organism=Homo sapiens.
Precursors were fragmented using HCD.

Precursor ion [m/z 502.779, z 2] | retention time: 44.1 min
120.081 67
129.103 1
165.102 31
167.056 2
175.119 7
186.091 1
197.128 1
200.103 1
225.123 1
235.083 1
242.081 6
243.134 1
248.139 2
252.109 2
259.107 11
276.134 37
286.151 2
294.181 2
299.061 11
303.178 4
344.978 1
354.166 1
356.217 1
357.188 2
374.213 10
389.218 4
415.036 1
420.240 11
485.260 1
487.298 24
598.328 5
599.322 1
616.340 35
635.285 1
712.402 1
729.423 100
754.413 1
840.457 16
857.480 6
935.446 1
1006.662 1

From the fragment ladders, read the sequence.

The precursor sits at m/z 502.779 with charge 2+, so the neutral mass is 1003.543 Da.

y ions in order from the C-terminus, measured from water plus a proton (19.018):
y1 175.119: +156.101 = R
y2 303.178: +128.059 = Q
y3 374.213: +71.035 = A
y4 487.298: +113.085 = L/I
y5 616.340: +129.042 = E
y6 729.423: +113.083 = L/I
y7 857.480: +128.057 = Q
Step from the last y ion to MH+: 147.07 = F

For the b series, read from the N-terminus and start from a proton (1.007):
b2 276.134: +275.127 = possibly F + Q, or K + M(+15.99) (order not shown)
b3 389.218: +113.084 = L/I

Matched to FQLELAQR, 1003.545 Da calc. The ladders do not distinguish L from I.

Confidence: near certain, 99%
Assignments:
y(6) 729.423
immonium F 120.081
b(2) 276.134
y(5) 616.340
y(4) 487.298
y(7)-NH3 840.457
b(2)-NH3 259.107
y(7)-H2O(2+) 420.240
y(3) 374.213
y(1) 175.119
y(7) 857.480
y(5)-H2O 598.328
y(2) 303.178
b(3) 389.218
y(3)-NH3 357.188
y(2)-NH3 286.151
a(2) 248.139
int. LE-H2O 225.123
y(6)-NH3 712.402
int. LE 243.134
int. LEL 356.217
int. AQ 200.103